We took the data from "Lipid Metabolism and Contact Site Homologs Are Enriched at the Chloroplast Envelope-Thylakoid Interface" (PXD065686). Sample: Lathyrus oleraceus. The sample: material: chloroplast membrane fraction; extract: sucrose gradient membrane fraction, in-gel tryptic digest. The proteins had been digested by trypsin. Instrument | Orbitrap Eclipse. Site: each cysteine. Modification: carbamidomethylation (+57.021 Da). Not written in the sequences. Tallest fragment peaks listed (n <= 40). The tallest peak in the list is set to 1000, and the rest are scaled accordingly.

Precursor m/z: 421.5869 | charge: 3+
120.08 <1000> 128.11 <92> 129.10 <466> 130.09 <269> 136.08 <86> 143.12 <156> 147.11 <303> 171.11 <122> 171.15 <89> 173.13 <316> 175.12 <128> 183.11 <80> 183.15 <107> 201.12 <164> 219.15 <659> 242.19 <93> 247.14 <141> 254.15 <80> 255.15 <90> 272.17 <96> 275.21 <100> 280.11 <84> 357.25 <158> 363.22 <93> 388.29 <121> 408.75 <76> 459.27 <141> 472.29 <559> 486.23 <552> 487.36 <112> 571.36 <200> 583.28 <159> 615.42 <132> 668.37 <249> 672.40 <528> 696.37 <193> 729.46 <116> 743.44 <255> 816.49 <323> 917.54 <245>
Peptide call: FVVTSNGAVLKK
Probability: 0.99
Modified residues: none | Calculated mass: 1261.7394 Da | Intensity explained: 57% | Cleavages seen: 9 of 11 | From protein: Enoyl reductase (ER) domain-containing protein (KIW84_043701, A0A9D4XEI3) | Protein positions: 330-341 | Neutral mass: 1261.739 Da | Order not fixed by the main ion series: F1-V2, G7-A8
Peak identities: 147.11: y(1) +K; 275.21: y(2) +K; 388.29: y(3) +L; 487.36: y(4) +V; 615.42: y(6) +GA; 729.46: y(7) +N; 816.49: y(8) +S; 408.75: y(8)²⁺; 917.54: y(9) +T; 459.27: y(9)²⁺; 247.14: b(2) +FV; 129.10: y(1)-H2O; 130.09: y(1)-NH3; 219.15: a(2); 143.12: internal AV-CO; 171.11: internal AV; 173.13: internal VT-CO; 183.11: internal VT-H2O; 201.12: internal VT; 242.19: internal LK; 120.08: F immonium